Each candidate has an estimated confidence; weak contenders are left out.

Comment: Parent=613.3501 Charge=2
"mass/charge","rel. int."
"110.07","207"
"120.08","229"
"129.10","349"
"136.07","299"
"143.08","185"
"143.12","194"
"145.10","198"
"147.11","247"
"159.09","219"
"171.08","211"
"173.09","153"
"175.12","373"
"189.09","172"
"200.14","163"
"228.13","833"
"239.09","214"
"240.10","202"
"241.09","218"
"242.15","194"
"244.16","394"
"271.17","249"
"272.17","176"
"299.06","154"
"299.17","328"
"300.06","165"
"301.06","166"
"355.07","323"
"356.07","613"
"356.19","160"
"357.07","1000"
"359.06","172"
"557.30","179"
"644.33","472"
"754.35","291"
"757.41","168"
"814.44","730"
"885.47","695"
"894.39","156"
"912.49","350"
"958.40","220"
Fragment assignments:
147.11  y1
244.16  y2
557.30  y6
644.33  y7
757.41  y8
814.44  y9
885.47  y10
228.13  b3
129.10  y1-H2O
200.14  a3
242.15  internal IAG
Best hit: GGIIAGISAGNAPK
Probability: 0.99
Alternatives: none in contention
Molecular formula: C53H92N16O17
Error: +2.5 ppm
Share of listed intensity explained: 37%
Bond coverage: 8 of 13
Measured neutral mass: 1224.686 Da
Stretches of unproven order: G1-I3, A9-A12

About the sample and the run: Proteins were cut into peptides with trypsin. MS used: Q Exactive HF-X.